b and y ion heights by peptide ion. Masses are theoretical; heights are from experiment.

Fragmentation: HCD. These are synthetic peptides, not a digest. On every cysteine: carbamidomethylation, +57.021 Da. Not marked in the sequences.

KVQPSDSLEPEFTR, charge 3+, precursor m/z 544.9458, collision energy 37
175.119 14 y1
228.171 1 b2
270.661 1 b5 2+
276.167 7 y2
325.169 35 y5 2+
356.229 15 b3
371.690 1 b7 2+
423.235 33 y3
453.282 1 b4
540.314 1 b5
552.278 29 y4
639.304 1 y11 2+
649.330 100 y5
655.341 8 b6
679.335 1 b12 2+
742.373 18 b7
778.373 9 y6
855.457 9 b8
891.457 1 y7
978.489 1 y8
984.500 2 b9
1093.516 1 y9
1180.548 1 y10

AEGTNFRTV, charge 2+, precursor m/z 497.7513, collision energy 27
118.086 1 y1
201.087 38 b2
219.134 4 y2
258.108 6 b3
318.677 2 y5 2+
359.156 3 b4
369.201 1 y6 2+
375.235 8 y3
397.711 3 y7 2+
439.212 1 b8 2+
462.233 3 y8 2+
473.199 1 b5
522.303 14 y4
636.346 23 y5
737.394 10 y6
794.416 100 y7
877.416 1 b8
923.458 4 y8

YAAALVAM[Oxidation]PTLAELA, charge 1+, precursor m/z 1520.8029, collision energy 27
306.145 6 b3
377.182 12 b4
490.266 43 b5
589.334 47 b6
660.372 56 b7
714.403 94 y7
807.407 100 b8
861.439 29 y8
932.476 11 y9
1005.507 20 b10
1118.591 20 b11
1189.629 20 b12
1318.671 19 b13

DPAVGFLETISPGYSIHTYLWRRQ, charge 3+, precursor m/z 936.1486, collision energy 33
147.076 26 y1
213.087 32 b2
284.124 100 b3
383.193 18 b4
440.214 19 b5
580.310 3 y8 2+
587.282 13 b6
700.366 8 b7
829.409 3 b8
838.936 22 y13 2+
882.452 34 y14 2+
938.995 17 y15 2+
989.518 29 y16 2+
1054.040 36 y17 2+
1110.582 31 y18 2+
1184.116 19 y19 2+
1212.627 67 y20 2+
1262.161 8 y21 2+
1297.679 3 y22 2+

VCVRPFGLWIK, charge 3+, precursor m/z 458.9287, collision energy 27
147.113 12 y1
258.142 1 b4 2+
260.106 7 b2
260.197 5 y2
380.202 1 b6 2+
408.713 1 b7 2+
430.755 5 y7 2+
446.276 2 y3
465.255 1 b8 2+
515.276 1 b4
558.340 57 y9 2+
616.382 2 y5
638.355 100 y10 2+
763.450 1 y6
816.419 1 b7
860.503 3 y7
929.503 3 b8
1115.582 1 b9

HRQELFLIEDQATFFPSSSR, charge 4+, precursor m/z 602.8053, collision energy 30
175.119 2 y1
262.151 1 y2
267.138 25 y5 2+
276.138 3 b4 2+
332.680 5 b5 2+
340.672 6 y6 2+
349.183 2 y3
389.549 1 b9 3+
406.214 11 b6 2+
436.215 9 y4
462.756 26 b7 2+
464.730 1 y8 2+
494.256 2 b12 3+
519.298 20 b8 2+
527.939 2 b13 3+
533.268 100 y5
551.268 2 b4
583.819 18 b9 2+
641.333 21 b10 2+
664.353 6 b5
680.336 31 y6
705.362 23 b11 2+
740.881 17 b12 2+
791.405 11 b13 2+
811.421 9 b6
827.405 22 y7
864.939 5 b14 2+
924.505 10 b7
928.452 10 y8
999.489 2 y9
1037.589 5 b8
1166.632 2 b9
1281.659 3 b10

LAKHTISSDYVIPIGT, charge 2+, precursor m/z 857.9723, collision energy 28
120.066 1 y1
177.087 1 y2
185.128 1 b2
290.171 3 y3
313.223 1 b3
387.224 100 y4
450.282 1 b4
477.256 1 b9 2+
500.308 7 y5
551.330 2 b5
558.788 7 b10 2+
608.322 13 b11 2+
664.414 4 b6
664.864 8 b12 2+
713.390 7 b13 2+
751.446 1 b7
769.932 2 b14 2+
798.443 1 b15 2+
838.478 1 b8
953.505 3 b9
1116.568 5 b10
1215.637 16 b11
1328.721 49 b12
1425.774 1 b13
1538.858 1 b14

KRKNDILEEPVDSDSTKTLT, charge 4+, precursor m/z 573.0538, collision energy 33
120.066 20 y1
233.150 1 y2
264.174 1 b4 2+
282.174 1 y5 2+
285.203 1 b2
321.688 2 b5 2+
325.690 1 y6 2+
333.198 1 b8 3+
334.197 1 y3
376.212 2 b9 3+
378.230 6 b6 2+
408.563 2 b10 3+
413.298 1 b3
434.772 12 b7 2+
462.292 7 y4
479.928 1 b12 3+
499.293 17 b8 2+
527.341 1 b4
563.340 5 y5
563.814 100 b9 2+
612.341 22 b10 2+
642.368 3 b5
650.372 6 y6
661.875 12 b11 2+
686.355 1 b18 3+
719.388 9 b12 2+
755.452 3 b6
762.904 1 b13 2+
765.399 3 y7
820.418 2 b14 2+
852.431 2 y8
863.934 1 b15 2+
868.536 2 b7
914.458 1 b16 2+
967.458 4 y9
978.505 1 b17 2+
997.579 2 b8
1126.621 4 b9

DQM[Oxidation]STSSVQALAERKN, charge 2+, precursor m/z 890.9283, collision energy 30
133.061 25 y1
244.093 100 b2
261.156 11 y2
391.128 75 b3
417.257 47 y3
478.160 15 b4
546.299 30 y4
579.208 10 b5
601.828 5 y11 2+
617.337 94 y5
695.868 17 y13 2+
730.421 55 y6
753.272 7 b7
769.386 45 y14 2+
801.458 85 y7
824.902 37 b15 2+
833.415 37 y15 2+
929.516 94 y8
980.399 7 b9
1028.585 40 y9
1051.436 14 b10
1115.617 53 y10
1202.649 75 y11
1303.696 35 y12
1390.729 45 y13
1537.764 8 y14

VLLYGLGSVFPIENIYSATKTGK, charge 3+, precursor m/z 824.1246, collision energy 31
147.113 2 y1
204.134 4 y2
213.160 100 b2
305.182 10 y3
326.244 38 b3
428.232 2 y8 2+
433.277 3 y4
484.774 1 y9 2+
489.307 3 b4
534.325 6 y5
541.796 1 y10 2+
546.329 9 b5
605.362 5 y6
606.317 2 y11 2+
659.413 3 b6
662.859 1 y12 2+
692.394 15 y7
711.385 42 y13 2+
716.434 2 b7
784.920 32 y14 2+
803.466 1 b8
834.454 5 y15 2+
855.457 23 y8
877.970 5 y16 2+
902.535 1 b9
906.481 20 y17 2+
963.023 4 y18 2+
968.541 5 y9
991.533 18 y19 2+
1049.603 2 b10
1073.065 15 y20 2+
1082.584 10 y10
1083.596 5 b20 2+
1129.607 4 y21 2+
1211.627 9 y11
1324.711 5 y12
1421.763 49 y13
1568.832 13 y14
1667.900 1 y15

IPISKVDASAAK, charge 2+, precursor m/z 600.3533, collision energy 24
147.113 6 y1
211.144 13 b2
218.150 3 y2
324.228 7 b3
411.260 4 b4
438.743 1 y9 2+
447.256 7 y5
495.285 9 y10 2+
539.355 5 b5
543.811 100 y11 2+
562.283 3 y6
661.352 8 y7
753.451 4 b7
789.446 5 y8
876.479 18 y9
982.557 1 b10
989.563 13 y10
1053.594 6 b11
1086.615 6 y11

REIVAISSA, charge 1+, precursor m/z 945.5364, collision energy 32
177.087 18 y2
264.119 26 y3
286.151 72 b2
399.235 62 b3
498.303 83 b4
569.341 100 b5
682.425 71 b6
769.457 53 b7
856.489 82 b8